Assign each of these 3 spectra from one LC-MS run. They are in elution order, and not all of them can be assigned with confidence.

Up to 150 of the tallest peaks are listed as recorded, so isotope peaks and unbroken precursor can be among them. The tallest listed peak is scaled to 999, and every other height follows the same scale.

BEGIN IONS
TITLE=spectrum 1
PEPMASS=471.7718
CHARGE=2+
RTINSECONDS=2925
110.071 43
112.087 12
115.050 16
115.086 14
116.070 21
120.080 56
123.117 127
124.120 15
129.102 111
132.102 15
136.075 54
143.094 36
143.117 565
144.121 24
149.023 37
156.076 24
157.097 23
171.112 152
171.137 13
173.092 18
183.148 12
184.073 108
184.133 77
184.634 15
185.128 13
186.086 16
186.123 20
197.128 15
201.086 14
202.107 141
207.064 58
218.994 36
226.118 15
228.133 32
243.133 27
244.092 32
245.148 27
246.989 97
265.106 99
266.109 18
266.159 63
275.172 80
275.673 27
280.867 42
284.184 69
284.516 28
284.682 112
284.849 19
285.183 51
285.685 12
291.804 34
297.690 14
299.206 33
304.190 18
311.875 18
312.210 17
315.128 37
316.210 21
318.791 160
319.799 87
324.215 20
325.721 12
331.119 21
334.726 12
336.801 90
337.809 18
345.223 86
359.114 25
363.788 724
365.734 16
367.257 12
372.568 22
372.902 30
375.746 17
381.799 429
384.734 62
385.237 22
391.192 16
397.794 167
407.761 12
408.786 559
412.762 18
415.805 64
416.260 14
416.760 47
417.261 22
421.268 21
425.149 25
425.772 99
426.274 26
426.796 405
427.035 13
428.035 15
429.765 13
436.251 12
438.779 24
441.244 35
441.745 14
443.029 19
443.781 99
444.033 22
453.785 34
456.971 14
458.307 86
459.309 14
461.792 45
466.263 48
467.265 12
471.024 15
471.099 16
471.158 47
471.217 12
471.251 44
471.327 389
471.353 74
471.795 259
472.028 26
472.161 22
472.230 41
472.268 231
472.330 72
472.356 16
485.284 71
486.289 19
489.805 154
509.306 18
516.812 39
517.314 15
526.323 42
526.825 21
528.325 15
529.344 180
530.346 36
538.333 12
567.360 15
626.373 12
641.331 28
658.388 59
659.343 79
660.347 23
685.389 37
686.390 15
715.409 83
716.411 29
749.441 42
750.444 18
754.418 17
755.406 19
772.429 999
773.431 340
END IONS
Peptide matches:
1. AVGGEALGRL (secure, 98%)
Calculated mass: 941.5294 Da
Order not fixed by the main ion series: G8-R9
Assignments: [(132.102, "y1"), (345.223, "y3"), (458.307, "y4"), (529.344, "y5"), (658.388, "y6"), (715.409, "y7"), (772.429, "y8"), (436.251, "y9++"), (171.112, "b2"), (228.133, "b3"), (754.418, "y8-H2O"), (755.406, "y8-NH3"), (143.117, "a2"), (244.092, "int GGE"), (315.128, "int GGEA"), (112.087, "imm R-NH3"), (144.121, "a2 isotope"), (459.309, "y4 isotope"), (530.346, "y5 isotope"), (716.411, "y7 isotope"), (773.431, "y8 isotope")]

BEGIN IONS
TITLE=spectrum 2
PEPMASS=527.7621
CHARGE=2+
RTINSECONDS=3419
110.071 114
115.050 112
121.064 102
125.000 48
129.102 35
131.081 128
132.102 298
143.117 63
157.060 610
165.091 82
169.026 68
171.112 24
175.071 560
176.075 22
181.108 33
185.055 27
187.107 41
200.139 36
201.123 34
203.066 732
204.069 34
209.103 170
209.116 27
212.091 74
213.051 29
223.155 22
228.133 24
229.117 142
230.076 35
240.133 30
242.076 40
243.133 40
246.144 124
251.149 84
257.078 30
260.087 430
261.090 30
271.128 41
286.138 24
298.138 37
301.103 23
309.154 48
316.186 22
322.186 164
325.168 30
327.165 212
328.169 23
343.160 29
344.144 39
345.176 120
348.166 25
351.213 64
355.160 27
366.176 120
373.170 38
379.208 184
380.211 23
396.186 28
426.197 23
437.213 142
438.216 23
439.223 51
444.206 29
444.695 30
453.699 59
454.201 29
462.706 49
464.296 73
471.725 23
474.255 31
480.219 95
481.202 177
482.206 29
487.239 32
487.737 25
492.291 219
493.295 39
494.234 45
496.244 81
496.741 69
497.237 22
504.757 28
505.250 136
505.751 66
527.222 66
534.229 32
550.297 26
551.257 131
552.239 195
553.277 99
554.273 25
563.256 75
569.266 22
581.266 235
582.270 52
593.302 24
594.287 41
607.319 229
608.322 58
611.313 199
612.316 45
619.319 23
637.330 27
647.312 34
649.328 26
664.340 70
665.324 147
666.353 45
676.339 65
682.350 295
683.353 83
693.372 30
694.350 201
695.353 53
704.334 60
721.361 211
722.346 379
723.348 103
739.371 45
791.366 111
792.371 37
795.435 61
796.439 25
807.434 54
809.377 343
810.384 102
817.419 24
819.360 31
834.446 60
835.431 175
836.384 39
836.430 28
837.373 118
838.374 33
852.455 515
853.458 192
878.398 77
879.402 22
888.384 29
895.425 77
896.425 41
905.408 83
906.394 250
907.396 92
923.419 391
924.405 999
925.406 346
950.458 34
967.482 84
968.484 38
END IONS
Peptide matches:
1. DSGLAAGPPEAA-[Amidated] (favoured, 65%)
Assignments: [(611.313, "y7"), (682.350, "y8"), (795.435, "y9"), (852.455, "y10"), (203.066, "b2"), (260.087, "b3"), (373.170, "b4"), (444.206, "b5"), (593.302, "y7-H2O"), (664.340, "y8-H2O"), (834.446, "y10-H2O"), (185.055, "b2-H2O"), (242.076, "b3-H2O"), (355.160, "b4-H2O"), (426.197, "b5-H2O"), (175.071, "a2"), (345.176, "a4"), (298.138, "int PEA"), (176.075, "a2 isotope"), (204.069, "b2 isotope"), (261.090, "b3 isotope"), (612.316, "y7 isotope"), (683.353, "y8 isotope"), (796.439, "y9 isotope"), (853.458, "y10 isotope")]

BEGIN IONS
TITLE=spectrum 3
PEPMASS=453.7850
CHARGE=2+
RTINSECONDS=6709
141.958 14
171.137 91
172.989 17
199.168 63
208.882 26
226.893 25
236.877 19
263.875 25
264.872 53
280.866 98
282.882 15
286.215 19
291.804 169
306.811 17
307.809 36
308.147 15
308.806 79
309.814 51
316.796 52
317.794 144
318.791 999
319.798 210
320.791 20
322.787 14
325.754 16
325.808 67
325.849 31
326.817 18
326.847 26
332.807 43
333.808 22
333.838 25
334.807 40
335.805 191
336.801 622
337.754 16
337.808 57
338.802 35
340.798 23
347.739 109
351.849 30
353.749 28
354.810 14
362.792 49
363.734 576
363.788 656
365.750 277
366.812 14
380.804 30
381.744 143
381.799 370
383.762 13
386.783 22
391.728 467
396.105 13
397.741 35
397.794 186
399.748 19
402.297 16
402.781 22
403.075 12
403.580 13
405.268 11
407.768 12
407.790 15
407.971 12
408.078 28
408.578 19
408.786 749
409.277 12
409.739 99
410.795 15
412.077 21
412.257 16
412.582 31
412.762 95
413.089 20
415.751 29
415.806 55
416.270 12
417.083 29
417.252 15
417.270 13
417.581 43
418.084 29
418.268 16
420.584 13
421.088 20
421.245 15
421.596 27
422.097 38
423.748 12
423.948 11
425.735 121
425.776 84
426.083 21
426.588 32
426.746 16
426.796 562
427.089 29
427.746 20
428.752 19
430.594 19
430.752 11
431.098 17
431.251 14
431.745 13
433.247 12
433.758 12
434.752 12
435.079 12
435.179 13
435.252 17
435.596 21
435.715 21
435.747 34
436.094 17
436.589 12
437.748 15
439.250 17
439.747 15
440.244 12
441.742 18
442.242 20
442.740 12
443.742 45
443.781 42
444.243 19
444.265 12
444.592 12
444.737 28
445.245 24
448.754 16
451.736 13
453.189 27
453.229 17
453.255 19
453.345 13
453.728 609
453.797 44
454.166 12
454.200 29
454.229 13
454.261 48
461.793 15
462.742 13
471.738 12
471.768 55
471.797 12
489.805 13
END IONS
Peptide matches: none found

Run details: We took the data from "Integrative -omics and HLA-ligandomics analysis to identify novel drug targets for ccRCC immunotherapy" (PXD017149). This sample is of Homo sapiens origin. Experimental condition: material: tumor tissue; clinical group: clear cell renal cell carcinoma; extract: HLA class II peptides (Tü39 and L243 immunoprecipitation). The peptides were measured without protease digestion. Spectra were acquired by HCD fragmentation; the instrument was LTQ Orbitrap.